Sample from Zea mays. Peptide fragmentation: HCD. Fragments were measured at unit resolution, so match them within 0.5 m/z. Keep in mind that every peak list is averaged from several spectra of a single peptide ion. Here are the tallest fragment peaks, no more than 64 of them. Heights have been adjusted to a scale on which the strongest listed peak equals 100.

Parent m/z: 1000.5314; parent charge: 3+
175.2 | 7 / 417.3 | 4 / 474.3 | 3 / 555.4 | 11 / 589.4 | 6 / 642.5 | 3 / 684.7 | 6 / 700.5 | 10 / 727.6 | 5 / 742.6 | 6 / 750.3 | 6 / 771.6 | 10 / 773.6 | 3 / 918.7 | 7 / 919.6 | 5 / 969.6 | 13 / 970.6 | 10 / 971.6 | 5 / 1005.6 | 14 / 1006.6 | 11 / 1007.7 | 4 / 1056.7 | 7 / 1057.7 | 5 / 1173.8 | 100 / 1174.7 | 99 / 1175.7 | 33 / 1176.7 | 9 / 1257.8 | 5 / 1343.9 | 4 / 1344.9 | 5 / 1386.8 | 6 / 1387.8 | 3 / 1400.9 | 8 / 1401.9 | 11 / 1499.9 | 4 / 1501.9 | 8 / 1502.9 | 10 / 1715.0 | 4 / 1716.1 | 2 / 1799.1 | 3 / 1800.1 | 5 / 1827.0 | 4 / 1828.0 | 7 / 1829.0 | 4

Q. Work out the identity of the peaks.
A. {"175.2": "y1+ +R", "700.5": "y6+", "771.6": "y7+ +A", "918.7": "y8+ +F", "1005.6": "y9+ +S", "1173.8": "y11+ +PA", "1343.9": "y13+ +GI", "1400.9": "y14+ +G", "1501.9": "y15+ +T", "555.4": "b5+", "642.5": "b6+ +S", "969.6": "b9+ +VDL", "1056.7": "b10+ +S", "1257.8": "b12+ +SN", "750.3": "b14++ +QL", "1827.0": "b18+", "742.6": "y15-H2O++", "919.6": "y8+ isotope", "970.6": "b9+ isotope", "1006.6": "y9+ isotope", "1057.7": "b10+ isotope"}

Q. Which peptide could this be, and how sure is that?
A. LRGLDSVDLSSNQLTGGIPASFADLPSLR
Estimated probability: 99%

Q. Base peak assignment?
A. mz=1173.8; ion=y11+; description=the last 11 residues (PASFADLPSLR), charge 1+

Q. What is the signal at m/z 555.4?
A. Ion: b5+. m/z: 555.4. Corresponds to the first 5 residues (LRGLD), charge 1+.

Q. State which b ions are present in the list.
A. b5, b6, b9, b10, b12, b14 and b18.

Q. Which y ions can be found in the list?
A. y1, y6, y7, y8, y9, y11, y13, y14 and y15.